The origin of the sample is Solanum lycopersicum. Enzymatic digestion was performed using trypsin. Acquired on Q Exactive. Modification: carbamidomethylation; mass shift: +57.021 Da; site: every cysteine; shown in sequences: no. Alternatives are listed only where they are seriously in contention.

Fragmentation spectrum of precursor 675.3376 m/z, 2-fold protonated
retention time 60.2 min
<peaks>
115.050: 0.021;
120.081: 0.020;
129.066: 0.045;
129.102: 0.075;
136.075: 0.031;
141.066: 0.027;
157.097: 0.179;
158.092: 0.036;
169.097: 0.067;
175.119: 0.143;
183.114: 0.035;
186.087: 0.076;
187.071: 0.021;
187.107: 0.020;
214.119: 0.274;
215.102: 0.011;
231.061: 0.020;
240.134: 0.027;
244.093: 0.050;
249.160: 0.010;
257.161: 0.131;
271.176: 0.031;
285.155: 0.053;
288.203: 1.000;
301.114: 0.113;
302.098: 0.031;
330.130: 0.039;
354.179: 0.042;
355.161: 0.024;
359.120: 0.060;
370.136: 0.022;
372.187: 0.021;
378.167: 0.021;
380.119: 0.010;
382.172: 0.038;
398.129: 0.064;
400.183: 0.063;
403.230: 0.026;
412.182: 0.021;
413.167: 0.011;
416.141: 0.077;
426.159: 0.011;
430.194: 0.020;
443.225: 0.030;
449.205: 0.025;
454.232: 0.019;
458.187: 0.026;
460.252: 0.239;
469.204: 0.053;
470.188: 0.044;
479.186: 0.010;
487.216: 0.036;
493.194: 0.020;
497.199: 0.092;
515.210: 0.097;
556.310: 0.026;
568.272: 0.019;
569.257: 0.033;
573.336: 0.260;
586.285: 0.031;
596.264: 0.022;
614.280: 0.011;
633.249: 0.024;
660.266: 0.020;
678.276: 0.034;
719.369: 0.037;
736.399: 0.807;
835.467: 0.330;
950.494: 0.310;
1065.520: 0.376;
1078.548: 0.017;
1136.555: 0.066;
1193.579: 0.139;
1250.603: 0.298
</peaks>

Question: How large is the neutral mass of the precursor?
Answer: By the relation M = (m/z − 1.00728) × 2, M is 1348.661 Da.

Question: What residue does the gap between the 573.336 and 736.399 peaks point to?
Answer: The difference is 163.063, which corresponds to tyrosine (Y), residue mass 163.063.

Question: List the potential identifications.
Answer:
- VGGADDVYIGDIR (prob. 99%)

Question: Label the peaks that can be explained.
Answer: 115.050 (int(GG)); 129.066 (int(GA)); 129.102 (a2); 136.075 (immonium Y); 157.097 (b2); 158.092 (y1-NH3); 175.119 (y1); 186.087 (int(GGA)); 187.071 (int(AD)); 187.107 (int(DV-CO)); 214.119 (b3); 215.102 (int(DV)); 231.061 (int(DD)); 244.093 (int(GAD)); 257.161 (a4); 271.176 (y2-NH3); 285.155 (b4); 288.203 (y2); 301.114 (int(GGAD)); 302.098 (int(ADD)); 330.130 (int(DDV)); 359.120 (int(GADD)); 372.187 (a5); 378.167 (int(DVY)); 382.172 (b5-H2O); 400.183 (b5); 403.230 (y3); 443.225 (y4-NH3); 449.205 (int(YIGD)); 460.252 (y4); 487.216 (a6); 493.194 (int(DDVY)); 497.199 (b6-H2O); 515.210 (b6); 556.310 (y5-NH3); 573.336 (y5); 586.285 (a7); 596.264 (b7-H2O); 614.280 (b7); 719.369 (y6-NH3); 736.399 (y6); 835.467 (y7); 950.494 (y8); 1065.520 (y9); 1136.555 (y10); 1193.579 (y11); 1250.603 (y12)

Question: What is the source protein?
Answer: NAD(P)-binding domain-containing protein (LOC101253410, A0A3Q7I008), residues 101 to 113.